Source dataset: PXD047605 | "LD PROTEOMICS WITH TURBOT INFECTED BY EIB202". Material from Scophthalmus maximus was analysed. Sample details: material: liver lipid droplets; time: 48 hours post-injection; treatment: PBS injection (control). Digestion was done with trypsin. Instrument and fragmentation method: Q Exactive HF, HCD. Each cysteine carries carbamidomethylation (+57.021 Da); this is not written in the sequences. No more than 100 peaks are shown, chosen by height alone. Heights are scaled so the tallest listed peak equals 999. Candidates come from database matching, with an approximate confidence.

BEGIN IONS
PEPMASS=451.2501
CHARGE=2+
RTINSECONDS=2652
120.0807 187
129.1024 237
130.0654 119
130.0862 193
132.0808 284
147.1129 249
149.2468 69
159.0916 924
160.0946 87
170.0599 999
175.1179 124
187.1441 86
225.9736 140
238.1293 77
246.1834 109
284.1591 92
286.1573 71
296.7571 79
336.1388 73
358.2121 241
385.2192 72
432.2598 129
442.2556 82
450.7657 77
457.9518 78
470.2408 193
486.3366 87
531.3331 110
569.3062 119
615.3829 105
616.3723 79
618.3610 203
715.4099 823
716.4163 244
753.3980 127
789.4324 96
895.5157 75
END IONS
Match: WPSVWVK, secure
Calculated monoisotopic mass: 900.4858 Da
Explained intensity: 56%
Bonds covered: 6 of 6
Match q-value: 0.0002
Measured neutral mass: 900.486 Da
Order not fixed by the main ion series: none
Peaks accounted for:
* 159.0916 = W immonium
* 715.4099 = y6
* 147.1129 = y1
* 716.4163 = y6 isotope
* 358.2121 = y6++
* 129.1024 = y1-H2O
* 618.3610 = y5
* 130.0862 = y1-NH3
* 470.2408 = b4
* 432.2598 = y3
* 569.3062 = internal PSVWV
* 531.3331 = y4
* 246.1834 = y2
* 284.1591 = internal PSV
* 160.0946 = W immonium isotope
* 286.1573 = internal VW